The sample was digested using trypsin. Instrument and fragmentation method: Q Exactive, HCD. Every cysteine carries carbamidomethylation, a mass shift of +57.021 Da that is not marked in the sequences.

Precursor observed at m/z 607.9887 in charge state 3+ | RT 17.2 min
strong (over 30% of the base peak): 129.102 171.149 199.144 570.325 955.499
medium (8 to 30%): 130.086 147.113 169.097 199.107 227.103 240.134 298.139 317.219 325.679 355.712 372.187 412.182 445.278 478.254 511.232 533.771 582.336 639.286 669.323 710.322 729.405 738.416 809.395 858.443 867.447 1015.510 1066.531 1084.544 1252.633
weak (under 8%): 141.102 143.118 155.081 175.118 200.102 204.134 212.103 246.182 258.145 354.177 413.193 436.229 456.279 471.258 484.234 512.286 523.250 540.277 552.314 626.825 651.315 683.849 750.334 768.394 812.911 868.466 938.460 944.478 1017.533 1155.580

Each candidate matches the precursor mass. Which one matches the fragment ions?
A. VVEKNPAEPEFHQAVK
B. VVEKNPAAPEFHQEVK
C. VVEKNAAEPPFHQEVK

(A)
Count the b and y ions that match: 17 for A, 11 for B and 8 for C.

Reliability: secure, 99%
Annotated peaks: 147.113 -> y1, 246.182 -> y2, 317.219 -> y3, 445.278 -> y4, 582.336 -> y5, 729.405 -> y6, 858.443 -> y7, 955.499 -> y8, 478.254 -> y8^2+, 1084.544 -> y9, 1155.580 -> y10, 1252.633 -> y11, 626.825 -> y11^2+, 199.144 -> b2, 456.279 -> b4, 570.325 -> b5, 738.416 -> b7, 129.102 -> y1-18, 130.086 -> y1-17, 1066.531 -> y9-18, 533.771 -> y9-18^2+, 552.314 -> b5-18, 325.679 -> b6-17^2+, 171.149 -> a2, 141.102 -> PA-28 internal, 169.097 -> PA internal, 199.107 -> EP-28 internal, 200.102 -> QA internal, 212.103 -> NP internal, 227.103 -> EP internal, 240.134 -> EK-18 internal, 258.145 -> EK internal, 298.139 -> PAE internal, 354.177 -> EKN-18 internal, 372.187 -> EKN internal, 412.182 -> NPAE internal, 413.193 -> FHQ internal, 436.229 -> HQAV internal, 471.258 -> VEKN internal, 484.234 -> FHQA internal, 511.232 -> PEFH internal, 639.286 -> PEFHQ internal, 710.322 -> PEFHQA internal